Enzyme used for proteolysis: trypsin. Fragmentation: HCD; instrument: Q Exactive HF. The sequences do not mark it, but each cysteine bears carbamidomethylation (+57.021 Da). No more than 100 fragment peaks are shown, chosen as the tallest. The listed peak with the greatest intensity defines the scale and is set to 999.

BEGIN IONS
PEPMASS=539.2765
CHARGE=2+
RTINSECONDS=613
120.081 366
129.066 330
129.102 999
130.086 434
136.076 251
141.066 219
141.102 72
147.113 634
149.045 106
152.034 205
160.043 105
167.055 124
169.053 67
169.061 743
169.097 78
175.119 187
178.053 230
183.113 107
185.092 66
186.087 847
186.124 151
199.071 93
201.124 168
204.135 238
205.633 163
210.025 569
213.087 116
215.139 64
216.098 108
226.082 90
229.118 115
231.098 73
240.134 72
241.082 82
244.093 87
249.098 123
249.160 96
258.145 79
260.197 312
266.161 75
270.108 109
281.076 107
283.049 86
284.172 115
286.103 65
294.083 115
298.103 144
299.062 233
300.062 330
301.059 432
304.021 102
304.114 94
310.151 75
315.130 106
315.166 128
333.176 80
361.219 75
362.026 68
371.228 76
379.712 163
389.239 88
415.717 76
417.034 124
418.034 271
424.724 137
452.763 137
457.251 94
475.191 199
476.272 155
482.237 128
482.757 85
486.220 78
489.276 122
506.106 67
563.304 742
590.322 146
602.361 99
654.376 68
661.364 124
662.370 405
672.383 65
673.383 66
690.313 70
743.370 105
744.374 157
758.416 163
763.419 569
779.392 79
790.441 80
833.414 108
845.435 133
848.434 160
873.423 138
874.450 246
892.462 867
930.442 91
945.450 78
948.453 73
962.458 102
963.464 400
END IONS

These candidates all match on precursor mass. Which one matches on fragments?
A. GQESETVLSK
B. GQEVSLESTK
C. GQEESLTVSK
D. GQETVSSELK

D, peptide GQETVSSELK.

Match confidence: 0.99
Interpreted peaks: 147.113 y1, 260.197 y2, 389.239 y3, 476.272 y4, 563.304 y5, 662.370 y6, 763.419 y7, 892.462 y8, 186.087 b2, 315.130 b3, 129.102 y1-H2O, 130.086 y1-NH3, 371.228 y3-H2O, 874.450 y8-H2O, 169.061 b2-NH3, 298.103 b3-NH3, 286.103 internal SSE-H2O, 304.114 internal SSE